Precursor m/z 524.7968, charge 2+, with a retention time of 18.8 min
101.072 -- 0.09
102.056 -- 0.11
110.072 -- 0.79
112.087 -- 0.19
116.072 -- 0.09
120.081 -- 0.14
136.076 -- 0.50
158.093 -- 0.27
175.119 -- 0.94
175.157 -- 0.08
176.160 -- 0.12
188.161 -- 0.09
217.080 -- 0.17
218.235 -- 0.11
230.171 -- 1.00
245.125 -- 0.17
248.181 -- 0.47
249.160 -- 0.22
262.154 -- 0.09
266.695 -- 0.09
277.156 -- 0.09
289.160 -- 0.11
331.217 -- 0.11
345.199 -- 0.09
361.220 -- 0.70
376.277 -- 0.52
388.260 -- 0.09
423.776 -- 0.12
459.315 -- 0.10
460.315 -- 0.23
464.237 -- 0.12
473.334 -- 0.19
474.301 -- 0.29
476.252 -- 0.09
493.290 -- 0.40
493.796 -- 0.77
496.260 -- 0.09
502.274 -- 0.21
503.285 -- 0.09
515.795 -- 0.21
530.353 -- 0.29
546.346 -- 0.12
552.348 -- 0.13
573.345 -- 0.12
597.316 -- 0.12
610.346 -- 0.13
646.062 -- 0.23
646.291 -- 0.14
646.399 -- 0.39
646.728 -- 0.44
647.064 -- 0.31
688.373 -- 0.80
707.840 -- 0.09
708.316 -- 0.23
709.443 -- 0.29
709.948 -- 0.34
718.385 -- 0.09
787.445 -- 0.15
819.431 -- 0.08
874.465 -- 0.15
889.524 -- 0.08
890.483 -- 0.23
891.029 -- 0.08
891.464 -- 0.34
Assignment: (+229.16)-TIEDVSR, probability 0.95
Modified residues: a TMT 6/10/11-plex tag on the N-terminus | Precursor error: +2.6 ppm | Bond coverage: 5 of 6 | Protein match: E3 ubiquitin-protein ligase UHRF (Uhrf2, A0ABK0LZ93) | Location: 15-21 | Measured neutral mass: 1047.579 Da
Fragment ions:
mz,ion
230.171,whole tag
175.119,y1
688.373,b4
361.220,y3
158.093,y1-NH3
515.795,p-H2O++
112.087,Imm-R-NH3
245.125,y2-NH3
787.445,b5
874.465,b6
573.345,b3
102.056,Imm-E
331.217,b1
718.385,y6
262.154,y2
476.252,y4

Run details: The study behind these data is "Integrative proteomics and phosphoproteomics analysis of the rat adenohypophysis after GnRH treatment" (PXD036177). Sample: Rattus norvegicus. The study asks how gonadotropin-releasing hormone (GnRH) stimulation changes protein abundance and protein phosphorylation in the rat adenohypophysis, in relation to FSH synthesis and secretion. Male rats received a GnRH analog (gonadorelin) or served as negative controls, three pooled replicates per group. Samples were TMT-labelled, combined, fractionated by high-pH HPLC and analysed for the proteome and an IMAC-enriched phosphoproteome. Proteins were cut into peptides with trypsin. Spectra from Q Exactive HF, fragmentation method HCD.